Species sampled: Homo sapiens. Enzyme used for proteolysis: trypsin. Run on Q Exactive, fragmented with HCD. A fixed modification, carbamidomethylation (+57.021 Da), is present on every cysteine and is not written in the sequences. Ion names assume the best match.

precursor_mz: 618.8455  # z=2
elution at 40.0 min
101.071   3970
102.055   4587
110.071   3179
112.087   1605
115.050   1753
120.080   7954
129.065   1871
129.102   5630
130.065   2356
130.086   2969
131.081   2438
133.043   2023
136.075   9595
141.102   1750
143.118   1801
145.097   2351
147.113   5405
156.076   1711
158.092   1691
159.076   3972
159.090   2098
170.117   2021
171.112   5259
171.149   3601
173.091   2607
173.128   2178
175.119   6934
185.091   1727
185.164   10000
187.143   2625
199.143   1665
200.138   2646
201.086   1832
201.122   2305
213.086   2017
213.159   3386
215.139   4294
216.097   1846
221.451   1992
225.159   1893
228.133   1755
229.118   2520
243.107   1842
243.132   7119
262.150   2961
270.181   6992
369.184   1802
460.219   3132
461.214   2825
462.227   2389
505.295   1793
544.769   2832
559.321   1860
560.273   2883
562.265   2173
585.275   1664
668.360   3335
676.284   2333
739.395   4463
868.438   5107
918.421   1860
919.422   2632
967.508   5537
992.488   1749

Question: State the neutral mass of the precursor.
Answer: It is 1235.676 Da, since (m/z − 1.00728) × 2 gives that value.

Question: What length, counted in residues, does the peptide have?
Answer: Its length is 12 residues.

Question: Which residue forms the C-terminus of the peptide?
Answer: Lysine, i.e. K.

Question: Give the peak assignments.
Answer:
147.113,y1
505.295,y5
668.360,y6
739.395,y7
868.438,y8
967.508,y9
171.112,b2
270.181,b3
129.102,y1-H2O
130.086,y1-NH3
143.118,a2
102.055,imm E
136.075,imm Y

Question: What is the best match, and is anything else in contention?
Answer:
* LGVVEAYSGLTK (prob. 0.99)

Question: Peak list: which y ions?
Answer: y1, y5, y6, y7, y8 and y9.

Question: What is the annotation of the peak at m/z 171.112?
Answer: Ion b2 is the peak at m/z 171.112: the first 2 residues (LG), charge 1+.

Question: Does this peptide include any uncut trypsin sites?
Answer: None.

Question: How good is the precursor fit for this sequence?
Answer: From the calculated m/z, 618.8454, an error of +0.2 ppm follows.